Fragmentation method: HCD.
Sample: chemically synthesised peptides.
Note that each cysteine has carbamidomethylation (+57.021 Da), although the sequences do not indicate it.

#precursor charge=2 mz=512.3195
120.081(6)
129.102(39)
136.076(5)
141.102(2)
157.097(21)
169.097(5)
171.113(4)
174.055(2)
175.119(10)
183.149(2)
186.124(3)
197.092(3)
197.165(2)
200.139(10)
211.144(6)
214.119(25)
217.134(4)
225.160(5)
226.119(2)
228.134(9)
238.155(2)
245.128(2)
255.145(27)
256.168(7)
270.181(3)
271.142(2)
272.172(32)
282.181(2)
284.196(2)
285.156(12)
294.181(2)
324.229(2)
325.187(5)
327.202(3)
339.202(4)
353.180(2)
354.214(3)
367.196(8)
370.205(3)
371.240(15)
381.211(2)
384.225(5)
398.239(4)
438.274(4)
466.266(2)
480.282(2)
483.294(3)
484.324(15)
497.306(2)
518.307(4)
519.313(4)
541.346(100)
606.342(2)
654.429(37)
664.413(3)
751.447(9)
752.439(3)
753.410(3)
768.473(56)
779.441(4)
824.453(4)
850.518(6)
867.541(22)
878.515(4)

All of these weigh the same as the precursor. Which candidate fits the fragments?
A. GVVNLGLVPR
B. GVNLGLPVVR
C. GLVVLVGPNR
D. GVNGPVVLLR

A
Matched b and y ions by option: 12 for A, 5 for B, 3 for C and 4 for D.

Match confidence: 99%
Explained peaks:
129.102 → a2+
157.097 → b2+
171.113 → int(LG)
175.119 → y1+
186.124 → int(VN-CO)
200.139 → int(NL-CO)
214.119 → int(VN)
228.134 → int(NL)
238.155 → b3-H2O+
255.145 → y2-NH3+
256.168 → b3+
270.181 → int(GLV)
272.172 → y2+
284.196 → int(LGL)
285.156 → int(NLG)
327.202 → int(VNL)
353.180 → b4-NH3+
354.214 → y3-NH3+
370.205 → b4+
371.240 → y3+
384.225 → int(VNLG)
398.239 → int(NLGL)
466.266 → b5-NH3+
483.294 → b5+
484.324 → y4+
541.346 → y5+
654.429 → y6+
751.447 → y7-NH3+
768.473 → y7+
850.518 → y8-NH3+
867.541 → y8+